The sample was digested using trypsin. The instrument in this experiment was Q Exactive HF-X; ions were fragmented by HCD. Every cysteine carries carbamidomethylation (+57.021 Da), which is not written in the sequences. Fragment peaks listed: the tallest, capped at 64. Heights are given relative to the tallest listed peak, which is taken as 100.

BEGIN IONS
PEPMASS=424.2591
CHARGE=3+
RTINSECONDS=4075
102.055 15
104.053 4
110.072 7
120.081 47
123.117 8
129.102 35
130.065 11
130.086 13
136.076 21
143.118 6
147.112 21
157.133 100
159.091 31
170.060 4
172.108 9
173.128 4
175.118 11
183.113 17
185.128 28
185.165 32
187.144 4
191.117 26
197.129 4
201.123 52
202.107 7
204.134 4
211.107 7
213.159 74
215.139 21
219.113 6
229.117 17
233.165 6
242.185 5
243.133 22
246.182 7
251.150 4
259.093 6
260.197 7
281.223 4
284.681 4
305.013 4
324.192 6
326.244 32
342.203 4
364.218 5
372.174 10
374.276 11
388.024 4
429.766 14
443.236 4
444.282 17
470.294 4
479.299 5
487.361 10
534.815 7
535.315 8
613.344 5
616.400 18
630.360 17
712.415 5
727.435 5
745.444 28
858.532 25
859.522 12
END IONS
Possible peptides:
1. ALEVLEEIKVK: 0.99
Chemical formula: C58H103N13O18; Monoisotopic mass: 1269.7544 Da; Error: +0.8 ppm; Cleavages seen: 9 of 10; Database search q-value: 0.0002; Measured neutral mass: 1269.755 Da
Ions assigned: imm(E) 102.055 | y1-H2O 129.102 | y1-NH3 130.086 | y1 147.112 | a2 157.133 | b2 185.128 | y2 246.182 | internal LEV-H2O 324.192 | internal LEV 342.203 | y6-H2O^2+ 364.218 | internal LEE 372.174 | y3 374.276 | y7^2+ 429.766 | y8-H2O^2+ 470.294 | y8^2+ 479.299 | y4 487.361 | y9-H2O^2+ 534.815 | y9-NH3^2+ 535.315 | y5 616.400 | y6-H2O 727.435 | y6 745.444 | y7 858.532